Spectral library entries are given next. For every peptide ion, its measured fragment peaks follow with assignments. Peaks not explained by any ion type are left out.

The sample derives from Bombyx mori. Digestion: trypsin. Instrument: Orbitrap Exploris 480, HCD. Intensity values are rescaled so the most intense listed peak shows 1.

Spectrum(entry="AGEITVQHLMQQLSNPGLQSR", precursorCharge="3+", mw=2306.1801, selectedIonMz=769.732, mzs=[175.119, 230.114, 258.109, 262.154, 314.207, 329.187, 343.199, 371.191, 390.210, 560.322, 640.350, 657.370, 754.386, 771.414, 836.426, 840.440, 858.442, 949.511, 971.532, 1080.556, 1099.590, 1208.620, 1227.644, 1336.661, 1358.687, 1471.768], intensities=[0.321, 0.081, 0.581, 0.087, 0.095, 0.267, 0.129, 0.070, 0.094, 0.171, 0.096, 1.000, 0.074, 0.352, 0.108, 0.075, 0.811, 0.151, 0.285, 0.253, 0.145, 0.175, 0.103, 0.101, 0.115, 0.080], ion=["y1", "a3", "b3", "y2", "int ITV", "y6(2+)", "a4", "b4", "y3", "y5", "y6-NH3", "y6", "y7-NH3", "y7", "b8", "y8-H2O", "y8", "b9", "y9", "b10", "y10", "b11", "y11", "b12", "y12", "y13"])
How sure: 99%

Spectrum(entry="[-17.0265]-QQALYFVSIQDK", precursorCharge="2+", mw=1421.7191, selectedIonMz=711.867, mzs=[157.134, 173.129, 185.129, 201.124, 212.104, 214.156, 216.098, 219.149, 240.098, 242.150, 244.093, 247.145, 262.140, 283.143, 311.136, 329.183, 372.191, 373.172, 390.199, 396.226, 410.206, 424.220, 503.283, 573.294, 587.281, 590.316, 689.386, 836.453, 999.516], intensities=[0.048, 0.061, 0.032, 0.061, 0.041, 0.031, 0.133, 0.049, 0.375, 0.038, 0.066, 0.044, 0.094, 0.132, 1.000, 0.038, 0.090, 0.137, 0.152, 0.196, 0.031, 0.290, 0.084, 0.026, 0.087, 0.297, 0.174, 0.307, 0.215], ion=["int AL-CO", "int SI-CO", "int AL", "int SI", "a2", "int IQ-CO", "int QD-CO", "int FV-CO", "b2", "int IQ", "int QD", "int FV", "y2", "a3", "b3", "int SIQ", "y3-H2O", "y3-NH3", "y3", "a4", "int YFV", "b4", "y4", "y5-NH3", "b5", "y5", "y6", "y7", "y8"])
How sure: 99%